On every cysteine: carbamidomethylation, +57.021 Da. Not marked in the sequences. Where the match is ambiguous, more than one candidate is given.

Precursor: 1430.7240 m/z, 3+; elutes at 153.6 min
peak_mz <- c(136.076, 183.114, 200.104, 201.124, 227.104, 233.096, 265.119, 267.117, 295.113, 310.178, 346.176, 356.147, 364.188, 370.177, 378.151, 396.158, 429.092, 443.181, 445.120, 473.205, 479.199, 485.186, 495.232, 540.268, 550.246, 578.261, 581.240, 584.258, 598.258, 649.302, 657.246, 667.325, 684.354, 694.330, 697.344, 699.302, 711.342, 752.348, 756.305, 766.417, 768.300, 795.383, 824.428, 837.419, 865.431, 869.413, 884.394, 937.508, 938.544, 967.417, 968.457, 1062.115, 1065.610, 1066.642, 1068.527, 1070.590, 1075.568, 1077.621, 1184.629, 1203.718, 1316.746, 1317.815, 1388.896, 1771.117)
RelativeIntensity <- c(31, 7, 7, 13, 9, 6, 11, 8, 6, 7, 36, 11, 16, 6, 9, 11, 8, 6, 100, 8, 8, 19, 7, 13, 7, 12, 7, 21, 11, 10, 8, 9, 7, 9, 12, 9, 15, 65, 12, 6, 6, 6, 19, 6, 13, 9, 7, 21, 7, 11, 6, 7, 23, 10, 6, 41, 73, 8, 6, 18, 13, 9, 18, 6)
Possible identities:
#1 VTYMTAQGDPEEEVIGTVMVPGSQNNLLLKPLLPDTEYK [90%]
Elemental formula: C190H305N45O63S2
Monoisotopic mass: 4289.1487 Da
Intensity explained: 57%
Cleavages seen: 13 of 38
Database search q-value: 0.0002
Protein match: Collagen alpha-1(XIV) chain (COL14A1, Q05707)
Residues: 767-805
Organism: Homo sapiens
Order not fixed by the main ion series: V1-T2, T5-A6, G8-D9, P10-V20, P21-L28, L29-K30, P31-L32, P34-D35, T36-E37, Y38-K39
Interpreted peaks:
136.076: imm Y
183.114: b2-18
200.104: AQ internal
201.124: b2
227.104: PE internal
233.096: MT internal
265.119: TY internal
267.117: YM-28 internal
295.113: YM internal
310.178: y2
346.176: b3-18
356.147: PEE internal
364.188: b3
378.151: TYM-18 internal
396.158: TYM internal
443.181: PDTE internal
485.186: PEEE internal
495.232: b4
540.268: y4
578.261: b5-18
584.258: PEEEV internal
598.258: PGSQNN internal
649.302: b6-18
667.325: b6
697.344: PEEEVI internal
752.348: y6
795.383: b7
865.431: y7
967.417: b9
1070.590: y19^2
1075.568: y9
1316.746: y11

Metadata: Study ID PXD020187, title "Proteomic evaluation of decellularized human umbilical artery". Derived from Homo sapiens. The sample: material: umbilical artery; treatment: native (not decellularized). The digestion used trypsin. Tandem mass spectra were obtained on LTQ by means of HCD fragmentation.